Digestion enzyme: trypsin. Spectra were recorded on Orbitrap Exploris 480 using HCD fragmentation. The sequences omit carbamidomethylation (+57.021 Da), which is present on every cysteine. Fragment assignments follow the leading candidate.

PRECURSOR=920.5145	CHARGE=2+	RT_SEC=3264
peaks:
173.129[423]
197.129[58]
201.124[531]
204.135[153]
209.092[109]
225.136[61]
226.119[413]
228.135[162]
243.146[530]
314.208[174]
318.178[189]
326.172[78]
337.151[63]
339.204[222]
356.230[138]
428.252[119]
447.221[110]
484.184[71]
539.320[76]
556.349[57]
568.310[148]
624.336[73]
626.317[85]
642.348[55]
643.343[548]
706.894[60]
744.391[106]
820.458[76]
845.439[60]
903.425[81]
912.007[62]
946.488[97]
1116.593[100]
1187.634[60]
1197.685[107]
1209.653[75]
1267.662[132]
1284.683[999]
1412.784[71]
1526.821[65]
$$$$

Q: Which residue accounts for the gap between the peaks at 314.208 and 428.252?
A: The match is asparagine (N): gap 114.044, residue mass 114.043.

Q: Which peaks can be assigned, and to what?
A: a2 (173.129), PV internal (197.129), b2 (201.124), y2 (204.135), PAG internal (226.119), LN internal (228.135), NK internal (243.146), b3 (314.208), y3 (318.178), PVE internal (326.172), PAGL internal (339.204), LNK internal (356.230), b4 (428.252), y4 (447.221), b5-NH3 (539.320), b5 (556.349), PVENK internal (568.310), y6-NH3 (626.317), y6 (643.343), y14^2+ (706.894), y7 (744.391), y16^2+ (820.458), y8 (845.439), prec-NH3^2+ (912.007), y9 (946.488), y11 (1116.593), y12 (1187.634), b12 (1197.685), y13-NH3 (1267.662), y13 (1284.683), y14 (1412.784), y15 (1526.821)

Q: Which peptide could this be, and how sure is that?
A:
1. TVLNKPAGLTTTPVENKG	0.99

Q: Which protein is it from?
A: Adenylyl cyclase-associated protein (A0A8R2C7Y1), residues 489 to 506 (shared; other genes: 1).